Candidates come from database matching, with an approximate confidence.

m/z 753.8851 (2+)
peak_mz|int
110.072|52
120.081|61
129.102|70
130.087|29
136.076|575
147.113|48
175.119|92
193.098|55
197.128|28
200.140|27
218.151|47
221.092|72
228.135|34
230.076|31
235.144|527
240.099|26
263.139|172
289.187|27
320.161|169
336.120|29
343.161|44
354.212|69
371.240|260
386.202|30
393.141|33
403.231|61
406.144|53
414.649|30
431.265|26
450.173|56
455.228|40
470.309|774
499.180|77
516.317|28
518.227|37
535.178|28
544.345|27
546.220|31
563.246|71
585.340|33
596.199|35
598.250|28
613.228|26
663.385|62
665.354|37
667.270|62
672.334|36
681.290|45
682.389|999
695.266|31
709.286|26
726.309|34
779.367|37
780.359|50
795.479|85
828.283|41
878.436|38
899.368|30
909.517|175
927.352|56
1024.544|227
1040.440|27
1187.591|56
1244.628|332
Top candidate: VYGYDNIPDVPVR
Estimated confidence: 99%
Competing matches: none
Share of listed intensity explained: 76%
Backbone bonds with an ion: 10 of 12
Neutral mass: 1505.756 Da
Fragment assignments:
  136.076 imm. Y
  175.119 y1+
  193.098 int. YG-CO
  197.128 int. VP
  200.140 int. NI-CO
  221.092 int. YG
  228.135 int. NI
  230.076 int. DN
  235.144 a2+
  263.139 b2+
  320.161 b3+
  336.120 int. GYD
  343.161 int. DNI
  354.212 y3-NH3+
  371.240 y3+
  393.141 int. YDN
  470.309 y4+
  499.180 int. YGYD
  585.340 y5+
  598.250 b5+
  682.389 y6+
  695.266 b6-NH3+
  795.479 y7+
  909.517 y8+
  1024.544 y9+
  1244.628 y11+

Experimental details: The digestion used trypsin. The mass spectrometer used was Q Exactive, with HCD as the fragmentation method.